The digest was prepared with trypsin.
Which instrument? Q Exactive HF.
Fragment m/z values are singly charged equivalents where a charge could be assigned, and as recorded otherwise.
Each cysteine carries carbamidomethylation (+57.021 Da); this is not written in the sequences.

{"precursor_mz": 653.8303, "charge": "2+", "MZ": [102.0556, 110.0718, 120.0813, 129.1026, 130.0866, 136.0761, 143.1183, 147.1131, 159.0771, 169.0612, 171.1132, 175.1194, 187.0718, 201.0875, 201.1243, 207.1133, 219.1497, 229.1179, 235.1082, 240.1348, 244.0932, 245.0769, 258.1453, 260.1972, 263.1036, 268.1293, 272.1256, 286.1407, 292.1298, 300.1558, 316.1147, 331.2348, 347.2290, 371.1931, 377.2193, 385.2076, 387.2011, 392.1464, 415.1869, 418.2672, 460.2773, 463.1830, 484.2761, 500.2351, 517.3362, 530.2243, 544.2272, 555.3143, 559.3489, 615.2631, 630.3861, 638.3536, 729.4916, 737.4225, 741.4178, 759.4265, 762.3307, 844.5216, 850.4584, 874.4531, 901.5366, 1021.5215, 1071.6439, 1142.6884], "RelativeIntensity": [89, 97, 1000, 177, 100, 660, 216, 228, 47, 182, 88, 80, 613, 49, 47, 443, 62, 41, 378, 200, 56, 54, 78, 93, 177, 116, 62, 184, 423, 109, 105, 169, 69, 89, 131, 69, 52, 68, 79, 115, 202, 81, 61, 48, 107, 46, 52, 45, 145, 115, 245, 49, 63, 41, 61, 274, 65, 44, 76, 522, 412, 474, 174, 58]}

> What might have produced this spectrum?
1. EGVFDEAVEAIK | high

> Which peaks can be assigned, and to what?
147.1131  y1 +K
260.1972  y2 +I
331.2348  y3 +A
460.2773  y4 +E
559.3489  y5 +V
630.3861  y6 +A
759.4265  y7 +E
874.4531  y8 +D
1021.5215  y9 +F
187.0718  b2 +EG
286.1407  b3 +V
129.1026  y1-H2O
130.0866  y1-NH3
741.4178  y7-H2O
169.0612  b2-H2O
268.1293  b3-H2O
530.2243  b5-H2O
102.0556  a1
159.0771  a2
258.1453  a3
143.1183  AV-CO internal
171.1132  AV internal
201.0875  EA internal
201.1243  VE-CO internal
229.1179  VE internal
235.1082  FD-CO internal
245.0769  DE internal
263.1036  FD internal
300.1558  EAV internal
316.1147  DEA internal
371.1931  AVEA internal
392.1464  FDE internal
463.1830  FDEA internal
120.0813  immonium F

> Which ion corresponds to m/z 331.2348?
The signal at m/z 331.2348 is annotated y3: the last 3 residues (AIK), charge 1+.

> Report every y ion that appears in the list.
y1, y2, y3, y4, y5, y6, y7, y8 and y9.